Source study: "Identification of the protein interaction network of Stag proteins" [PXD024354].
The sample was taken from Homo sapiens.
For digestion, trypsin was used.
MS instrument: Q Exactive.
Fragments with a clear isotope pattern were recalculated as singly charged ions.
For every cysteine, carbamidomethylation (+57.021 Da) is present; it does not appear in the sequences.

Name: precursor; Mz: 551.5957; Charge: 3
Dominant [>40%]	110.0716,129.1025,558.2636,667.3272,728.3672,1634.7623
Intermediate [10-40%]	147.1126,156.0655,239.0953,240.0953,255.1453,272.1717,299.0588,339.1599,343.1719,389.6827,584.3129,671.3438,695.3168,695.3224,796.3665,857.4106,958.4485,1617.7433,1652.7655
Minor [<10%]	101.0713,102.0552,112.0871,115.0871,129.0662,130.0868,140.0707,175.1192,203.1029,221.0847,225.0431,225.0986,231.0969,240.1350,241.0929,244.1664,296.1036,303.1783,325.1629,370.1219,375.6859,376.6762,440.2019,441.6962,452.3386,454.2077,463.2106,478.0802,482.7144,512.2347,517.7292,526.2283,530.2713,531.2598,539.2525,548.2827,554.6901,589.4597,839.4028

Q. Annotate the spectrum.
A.
  175.1192 y1
  272.1717 y2
  584.3129 y5
  671.3438 y6
  728.3672 y7
  857.4106 y8
  958.4485 y9
  343.1719 b3
  558.2636 b6
  695.3224 b7
  796.3665 b8
  463.2106 b9 2+
  255.1453 y2-NH3
  839.4028 y8-H2O
  539.2525 y10-H2O 2+
  325.1629 b3-H2O
  454.2077 b5-NH3
  339.1599 b7-H2O 2+
  389.6827 b8-H2O 2+
  482.7144 b10-H2O 2+
  526.2283 b11-H2O 2+
  530.2713 a6
  667.3272 a7
  1652.7655 parent
  129.0662 int. AG
  203.1029 int. TE-CO
  225.0986 int. SH
  231.0969 int. TE
  101.0713 Q immonium
  102.0552 E immonium
  110.0716 H immonium
  112.0871 R-NH3 immonium

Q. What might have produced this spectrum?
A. RADAGSHTEGSPSQPR
P(correct): 99%
Other contenders: none

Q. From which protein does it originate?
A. Zinc finger protein castor homolog 1 (CASZ1, Q86V15), residues 47 to 62.

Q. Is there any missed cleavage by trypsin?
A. 1 left uncut: after R1.